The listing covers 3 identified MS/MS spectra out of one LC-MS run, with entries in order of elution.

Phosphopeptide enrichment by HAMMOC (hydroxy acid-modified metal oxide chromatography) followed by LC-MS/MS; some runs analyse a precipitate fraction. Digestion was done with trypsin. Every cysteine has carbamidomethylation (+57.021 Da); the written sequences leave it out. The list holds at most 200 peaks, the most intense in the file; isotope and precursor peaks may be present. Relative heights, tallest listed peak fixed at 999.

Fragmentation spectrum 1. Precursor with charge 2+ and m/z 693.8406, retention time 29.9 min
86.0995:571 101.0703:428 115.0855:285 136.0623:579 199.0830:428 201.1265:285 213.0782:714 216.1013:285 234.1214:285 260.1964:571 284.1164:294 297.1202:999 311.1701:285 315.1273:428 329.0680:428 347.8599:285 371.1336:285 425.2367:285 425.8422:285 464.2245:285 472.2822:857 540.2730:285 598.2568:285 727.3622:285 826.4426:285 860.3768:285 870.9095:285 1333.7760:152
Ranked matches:
1. EGQVLADSDPDIK 90%
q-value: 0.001
Order not shown by the fragments: E1-Q3, V4-L5, A6-D9, P10-D11, I12-K13
Explained peaks:
m/z 101.0703: immonium Q
m/z 260.1964: y2
m/z 297.1202: b3-H2O
m/z 315.1273: b3
m/z 472.2822: y4
m/z 860.3768: y8

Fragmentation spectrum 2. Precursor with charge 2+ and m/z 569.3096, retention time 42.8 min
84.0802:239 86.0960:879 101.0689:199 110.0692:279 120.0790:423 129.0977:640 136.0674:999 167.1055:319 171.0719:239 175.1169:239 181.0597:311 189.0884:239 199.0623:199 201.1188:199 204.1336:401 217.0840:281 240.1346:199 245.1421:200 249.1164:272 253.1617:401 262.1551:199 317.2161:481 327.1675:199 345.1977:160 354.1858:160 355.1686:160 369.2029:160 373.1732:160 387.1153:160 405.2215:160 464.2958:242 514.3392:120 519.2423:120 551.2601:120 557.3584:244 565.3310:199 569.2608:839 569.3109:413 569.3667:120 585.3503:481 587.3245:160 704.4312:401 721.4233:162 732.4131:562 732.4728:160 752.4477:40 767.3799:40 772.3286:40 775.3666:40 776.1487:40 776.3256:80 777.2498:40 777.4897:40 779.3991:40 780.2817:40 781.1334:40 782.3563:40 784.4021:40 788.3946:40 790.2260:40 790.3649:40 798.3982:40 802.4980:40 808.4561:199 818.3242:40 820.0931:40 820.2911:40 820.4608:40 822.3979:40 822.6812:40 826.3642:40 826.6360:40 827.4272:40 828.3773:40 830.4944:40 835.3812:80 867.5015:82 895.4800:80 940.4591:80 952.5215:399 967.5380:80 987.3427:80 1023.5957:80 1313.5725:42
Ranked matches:
1. ESISGVTFLGK 99%
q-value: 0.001
Order not shown by the fragments: E1-S2, G5-V6, G10-K11
Explained peaks:
m/z 84.0802: immonium K-NH3
m/z 86.0960: immonium L/I
m/z 120.0790: immonium F
m/z 189.0884: a2
m/z 204.1336: y2
m/z 217.0840: b2
m/z 317.2161: y3
m/z 464.2958: y4
m/z 565.3310: y5
m/z 569.3109: precursor++
m/z 721.4233: y7
m/z 808.4561: y8

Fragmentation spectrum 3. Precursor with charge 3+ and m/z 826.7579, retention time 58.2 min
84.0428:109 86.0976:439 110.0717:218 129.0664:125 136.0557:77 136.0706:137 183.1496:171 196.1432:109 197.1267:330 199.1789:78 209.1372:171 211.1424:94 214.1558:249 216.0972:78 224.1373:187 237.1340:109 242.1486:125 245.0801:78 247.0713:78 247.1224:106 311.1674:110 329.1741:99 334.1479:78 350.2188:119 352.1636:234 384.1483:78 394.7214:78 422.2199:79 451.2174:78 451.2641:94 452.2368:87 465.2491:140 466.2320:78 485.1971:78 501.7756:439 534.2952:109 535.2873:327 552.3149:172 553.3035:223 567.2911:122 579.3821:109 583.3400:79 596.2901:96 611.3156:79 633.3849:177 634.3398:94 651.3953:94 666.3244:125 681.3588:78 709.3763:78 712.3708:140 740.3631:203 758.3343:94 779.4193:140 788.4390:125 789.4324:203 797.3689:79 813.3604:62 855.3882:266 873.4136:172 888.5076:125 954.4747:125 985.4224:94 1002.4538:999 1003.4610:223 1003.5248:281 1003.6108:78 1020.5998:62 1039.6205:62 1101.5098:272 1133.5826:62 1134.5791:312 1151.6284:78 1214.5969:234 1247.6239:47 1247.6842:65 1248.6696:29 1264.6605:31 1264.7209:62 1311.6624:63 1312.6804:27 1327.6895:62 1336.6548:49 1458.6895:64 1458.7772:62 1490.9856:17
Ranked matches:
1. QLINTVHVDMLIVPLRDEEDE 90%
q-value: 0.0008
Order not shown by the fragments: Q1-L2, I3-D9, P14-E21
Explained peaks:
m/z 84.0428: immonium E-H2O
m/z 86.0976: immonium L/I
m/z 110.0717: immonium H
m/z 183.1496: int PL-CO
m/z 197.1267: int VP
m/z 209.1372: int VH-CO
m/z 211.1424: int PL
m/z 214.1558: a2
m/z 216.0972: int NT
m/z 224.1373: b2-H2O
m/z 237.1340: int VH
m/z 242.1486: b2
m/z 245.0801: y2-H2O
m/z 247.0713: int DM
m/z 352.1636: int HVD
m/z 394.7214: b7-H2O++
m/z 451.2641: b4-H2O
m/z 452.2368: b4-NH3
m/z 501.7756: b9-H2O++
m/z 552.3149: b5-H2O
m/z 553.3035: b5-NH3
m/z 567.2911: b10-H2O++
m/z 611.3156: int PLRDE
m/z 651.3953: b6-H2O
m/z 740.3631: int PLRDEE
m/z 788.4390: b7-H2O
m/z 789.4324: b7-NH3
m/z 888.5076: b8-NH3
m/z 985.4224: y8-NH3
m/z 1002.4538: y8
m/z 1003.4610: y8 isotope
m/z 1003.5248: b9-NH3
m/z 1101.5098: y9
m/z 1133.5826: b10-H2O
m/z 1134.5791: b10-NH3
m/z 1151.6284: b10
m/z 1214.5969: y10
m/z 1247.6239: b11-NH3
m/z 1264.6605: b11
m/z 1327.6895: y11
m/z 1458.6895: y12
m/z 1458.7772: b13-H2O